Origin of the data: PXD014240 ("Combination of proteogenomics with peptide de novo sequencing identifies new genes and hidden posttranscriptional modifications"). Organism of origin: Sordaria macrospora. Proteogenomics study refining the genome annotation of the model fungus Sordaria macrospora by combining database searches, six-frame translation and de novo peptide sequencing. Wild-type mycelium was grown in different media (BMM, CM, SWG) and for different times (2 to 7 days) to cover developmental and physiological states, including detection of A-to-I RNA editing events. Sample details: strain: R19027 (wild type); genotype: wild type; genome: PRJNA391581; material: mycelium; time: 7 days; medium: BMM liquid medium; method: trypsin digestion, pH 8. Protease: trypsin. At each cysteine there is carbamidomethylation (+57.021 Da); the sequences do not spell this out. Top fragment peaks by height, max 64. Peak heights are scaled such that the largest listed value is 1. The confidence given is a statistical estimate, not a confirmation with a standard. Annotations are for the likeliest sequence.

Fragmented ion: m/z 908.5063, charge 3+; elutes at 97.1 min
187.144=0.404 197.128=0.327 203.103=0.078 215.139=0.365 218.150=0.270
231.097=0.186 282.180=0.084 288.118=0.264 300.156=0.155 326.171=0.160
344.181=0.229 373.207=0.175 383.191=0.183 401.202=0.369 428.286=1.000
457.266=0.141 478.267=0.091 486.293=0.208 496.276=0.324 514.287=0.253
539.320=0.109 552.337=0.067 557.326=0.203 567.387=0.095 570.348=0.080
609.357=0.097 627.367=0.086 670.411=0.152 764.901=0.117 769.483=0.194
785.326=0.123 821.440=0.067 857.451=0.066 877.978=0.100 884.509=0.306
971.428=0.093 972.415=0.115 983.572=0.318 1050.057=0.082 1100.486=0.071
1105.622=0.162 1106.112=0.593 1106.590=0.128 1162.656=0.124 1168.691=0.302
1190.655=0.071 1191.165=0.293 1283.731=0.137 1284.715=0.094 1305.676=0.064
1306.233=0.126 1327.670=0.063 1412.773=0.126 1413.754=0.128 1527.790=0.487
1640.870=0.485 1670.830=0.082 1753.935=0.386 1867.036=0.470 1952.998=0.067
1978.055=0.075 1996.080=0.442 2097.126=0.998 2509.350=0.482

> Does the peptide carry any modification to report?
The answer is no.

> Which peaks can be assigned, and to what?
428.286 (y4); 2097.126 (y19); 1527.790 (y14); 1640.870 (y15); 2509.350 (y23); 1867.036 (y17); 1996.080 (y18); 187.144 (a2); 1753.935 (y16); 401.202 (b4); 215.139 (b2); 197.128 (b2-18); 496.276 (b5-18); 983.572 (y9); 884.509 (y8); 1168.691 (y11); 218.150 (y2); 288.118 (int TEG); 514.287 (b5); 344.181 (b3); 486.293 (a5); 557.326 (y5); 769.483 (y7); 231.097 (int TE); 383.191 (b4-18); 373.207 (a4); 1105.622 (y20(2+)); 326.171 (b3-18); 300.156 (int EGL); 670.411 (y6); 457.266 (int LLTE); 1283.731 (y12); 1412.773 (y13); 539.320 (y5-18); 609.357 (b6-18); 627.367 (b6); 282.180 (int PIA); 203.103 (int TE-28); 1978.055 (y18-18); 1190.655 (y22(2+)); 857.451 (b8)

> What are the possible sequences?
1. ITEGLLTELLLDEDGKVDVIEPIAK [firm]

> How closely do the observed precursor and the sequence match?
Calculated m/z: 908.5037; error: +2.9 ppm.

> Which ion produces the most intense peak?
m/z 428.286: y4, the last 4 residues (PIAK), charge 1+.

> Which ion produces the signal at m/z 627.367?
m/z 627.367: b6, the first 6 residues (ITEGLL), charge 1+.

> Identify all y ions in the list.
y2, y4, y5, y6, y7, y8, y9, y11, y12, y13, y14, y15, y16, y17, y18, y19, y20, y22 and y23.